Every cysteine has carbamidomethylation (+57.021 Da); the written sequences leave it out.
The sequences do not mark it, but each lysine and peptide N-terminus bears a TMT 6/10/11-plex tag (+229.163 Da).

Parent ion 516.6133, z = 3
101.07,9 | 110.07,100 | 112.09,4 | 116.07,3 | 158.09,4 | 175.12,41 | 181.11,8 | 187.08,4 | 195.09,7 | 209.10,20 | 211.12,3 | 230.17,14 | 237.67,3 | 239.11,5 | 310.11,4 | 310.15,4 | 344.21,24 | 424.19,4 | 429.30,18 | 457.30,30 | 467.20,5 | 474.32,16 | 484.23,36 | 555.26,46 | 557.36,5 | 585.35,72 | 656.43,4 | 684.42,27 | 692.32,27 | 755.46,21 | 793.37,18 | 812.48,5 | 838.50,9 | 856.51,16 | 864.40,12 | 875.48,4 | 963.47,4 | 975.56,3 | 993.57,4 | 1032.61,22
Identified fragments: 175.12 y1, 484.23 y4, 555.26 y5, 692.32 y6, 793.37 y7, 864.40 y8, 963.47 y9, 344.21 b1, 457.30 b2, 585.35 b3, 684.42 b4, 755.46 b5, 856.51 b6, 993.57 b7, 158.09 y1-NH3, 467.20 y4-NH3, 424.19 y8-NH3 2+, 838.50 b6-H2O, 975.56 b7-H2O, 429.30 a2, 557.36 a3, 656.43 a4, 181.11 internal HA-CO, 195.09 internal HG, 209.10 internal HA, 211.12 internal TH-CO, 239.11 internal TH, 310.11 internal HGD, 310.15 internal ATH, 101.07 imm. Q, 110.07 imm. H, 112.09 imm. R-NH3, 230.17 tag ion
Likeliest peptide: NIQVATHAHGDR
Estimated confidence: near certain, 99%
Precursor error: +0.9 ppm
Intensity explained: 91%
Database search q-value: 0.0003
Precursor neutral mass: 1546.818 Da
Order not fixed by the main ion series: H9-D11

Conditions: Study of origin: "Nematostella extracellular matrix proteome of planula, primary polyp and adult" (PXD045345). Derived from Nematostella vectensis. Protease used: trypsin. The mass spectrometer was Q Exactive.